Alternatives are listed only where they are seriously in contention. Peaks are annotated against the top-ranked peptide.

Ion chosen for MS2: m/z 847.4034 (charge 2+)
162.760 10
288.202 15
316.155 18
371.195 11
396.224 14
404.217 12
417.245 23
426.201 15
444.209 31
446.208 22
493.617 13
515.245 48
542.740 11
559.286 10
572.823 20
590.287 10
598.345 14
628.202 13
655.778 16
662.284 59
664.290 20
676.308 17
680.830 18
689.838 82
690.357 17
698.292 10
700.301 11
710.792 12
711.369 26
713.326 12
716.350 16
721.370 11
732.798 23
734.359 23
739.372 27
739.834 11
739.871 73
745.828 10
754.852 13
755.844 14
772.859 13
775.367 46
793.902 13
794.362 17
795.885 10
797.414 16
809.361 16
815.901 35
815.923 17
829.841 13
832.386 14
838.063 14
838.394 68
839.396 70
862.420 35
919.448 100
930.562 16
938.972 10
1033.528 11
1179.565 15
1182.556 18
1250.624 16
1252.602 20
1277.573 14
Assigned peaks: {"919.45": "y8", "689.84": "y12^2", "838.39": "precursor-H2O^2", "662.28": "b6", "515.25": "b5", "775.37": "b7", "862.42": "y7", "444.21": "b4", "739.37": "y13^2", "711.37": "b7-CH4SO", "417.25": "y3", "734.36": "y6", "446.21": "int. VQAM(ox)", "316.16": "b3", "680.83": "y12-H2O^2", "716.35": "y6-H2O", "1179.57": "y10", "288.20": "y2", "426.20": "b4-H2O", "832.39": "b8", "1277.57": "b12", "590.29": "y10^2"}
Call: SEVQAM(ox)LGQSTEELR - 0.99
Modifications: oxidation on M6 | Elemental formula: C68H116N20O28S | Mass error: -3.9 ppm | Intensity explained: 50%

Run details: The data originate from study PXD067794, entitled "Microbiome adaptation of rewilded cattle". organism=Bos taurus. The study examines the gut microbiome of a herd of rewilded cattle foraging on forest plants, grasses and seaweeds, using metagenomics, metaproteomics and plant DNA sequencing. Faecal samples from one collection period were analysed by metaproteomics to see which forages are digested and how microbial functions look. Proteolysis was carried out with trypsin. Instrument | timsTOF Pro.